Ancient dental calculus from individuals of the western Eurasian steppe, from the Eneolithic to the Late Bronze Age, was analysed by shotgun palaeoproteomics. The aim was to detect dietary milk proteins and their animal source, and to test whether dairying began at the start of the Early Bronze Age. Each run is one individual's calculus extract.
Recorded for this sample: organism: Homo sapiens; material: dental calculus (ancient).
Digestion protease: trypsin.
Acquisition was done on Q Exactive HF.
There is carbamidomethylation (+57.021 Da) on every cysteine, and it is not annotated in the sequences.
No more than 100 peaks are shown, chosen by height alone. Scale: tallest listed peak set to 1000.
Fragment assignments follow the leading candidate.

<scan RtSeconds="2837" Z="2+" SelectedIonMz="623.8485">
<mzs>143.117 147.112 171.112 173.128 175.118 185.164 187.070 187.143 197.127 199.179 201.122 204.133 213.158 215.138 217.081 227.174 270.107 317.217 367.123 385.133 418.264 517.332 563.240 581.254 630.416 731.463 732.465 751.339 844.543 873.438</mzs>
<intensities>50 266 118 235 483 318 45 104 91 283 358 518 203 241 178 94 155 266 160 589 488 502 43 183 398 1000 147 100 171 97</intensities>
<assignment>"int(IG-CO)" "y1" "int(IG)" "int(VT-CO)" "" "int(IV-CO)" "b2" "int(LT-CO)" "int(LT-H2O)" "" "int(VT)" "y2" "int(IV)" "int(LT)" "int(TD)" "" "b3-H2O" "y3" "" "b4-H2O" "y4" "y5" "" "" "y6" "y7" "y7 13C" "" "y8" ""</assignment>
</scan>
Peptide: EGTDLTIVTIGK (almost certain, 99%)
PTMs: none | Elemental formula: C54H95N13O20 | Calculated mass: 1245.6816 Da | Error: +0.7 ppm | Matched intensity: 82% | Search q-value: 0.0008 | Observed mass: 1245.682 Da